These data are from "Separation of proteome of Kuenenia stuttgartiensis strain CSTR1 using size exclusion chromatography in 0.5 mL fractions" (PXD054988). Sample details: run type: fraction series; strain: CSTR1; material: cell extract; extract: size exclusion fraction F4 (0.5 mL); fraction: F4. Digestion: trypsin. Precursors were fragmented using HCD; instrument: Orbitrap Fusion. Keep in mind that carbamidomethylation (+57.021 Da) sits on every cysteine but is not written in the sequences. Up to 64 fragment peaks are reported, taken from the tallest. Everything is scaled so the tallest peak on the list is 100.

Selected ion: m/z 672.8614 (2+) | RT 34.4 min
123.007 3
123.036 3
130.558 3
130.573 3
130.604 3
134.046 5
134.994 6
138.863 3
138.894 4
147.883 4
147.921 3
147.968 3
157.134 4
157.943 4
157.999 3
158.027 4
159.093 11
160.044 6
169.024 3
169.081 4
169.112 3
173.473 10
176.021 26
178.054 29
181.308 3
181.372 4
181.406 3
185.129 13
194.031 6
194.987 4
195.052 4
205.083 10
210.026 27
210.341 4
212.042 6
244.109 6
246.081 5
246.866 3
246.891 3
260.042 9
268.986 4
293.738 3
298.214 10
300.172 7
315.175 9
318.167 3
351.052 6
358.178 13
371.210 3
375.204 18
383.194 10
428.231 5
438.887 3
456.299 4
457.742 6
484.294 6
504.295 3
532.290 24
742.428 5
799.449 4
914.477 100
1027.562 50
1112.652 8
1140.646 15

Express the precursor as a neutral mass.
With 1.00728 as the proton mass, (m/z − 1.00728) × 2 = 1343.708 Da.

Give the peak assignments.
ion	m/z
y1	134.046
y2	205.083
int. ILA	298.214
y3	318.167
int. PLGD	383.194
b8^2	457.742
a4	504.295
b4	532.290
b6	742.428
b7	799.449
b8	914.477
b9	1027.562
a10	1112.652
b10	1140.646

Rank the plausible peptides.
#1 RDIFPLGDILAD (secure, 99%)